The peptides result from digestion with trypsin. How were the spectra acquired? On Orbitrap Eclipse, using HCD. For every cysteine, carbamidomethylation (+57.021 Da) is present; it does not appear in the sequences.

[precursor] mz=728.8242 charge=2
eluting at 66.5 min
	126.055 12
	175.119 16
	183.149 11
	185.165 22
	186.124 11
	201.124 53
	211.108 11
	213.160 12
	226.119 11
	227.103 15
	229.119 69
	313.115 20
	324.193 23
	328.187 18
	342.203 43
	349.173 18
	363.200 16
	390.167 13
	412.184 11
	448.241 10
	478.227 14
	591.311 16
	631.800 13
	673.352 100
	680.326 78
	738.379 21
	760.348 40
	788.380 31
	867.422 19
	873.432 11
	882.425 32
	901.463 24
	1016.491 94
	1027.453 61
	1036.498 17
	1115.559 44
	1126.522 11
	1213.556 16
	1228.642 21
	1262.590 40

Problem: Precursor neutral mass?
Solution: It comes to 1455.634 Da, via (m/z − 1.00728) × 2.

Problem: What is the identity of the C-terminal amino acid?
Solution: Residue: arginine (R).

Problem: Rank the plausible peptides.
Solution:
* ENSVCEFLDSTR (almost certain)

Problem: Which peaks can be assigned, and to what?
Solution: 175.119 = y1, 363.200 = y3, 478.227 = y4, 591.311 = y5, 738.379 = y6, 867.422 = y7, 1027.453 = y8, 1126.522 = y9, 1213.556 = y10, 313.115 = b3-H2O, 412.184 = b4-H2O
Apparently also in the isolation window: EVLVDIDPQVSDK [z=2] - 229.119 = b2, 342.203 = b3, 349.173 = y3, 448.241 = y4, 673.352 = y6, 788.380 = y7, 901.463 = y8, 1016.491 = y9, 1115.559 = y10, 1228.642 = y11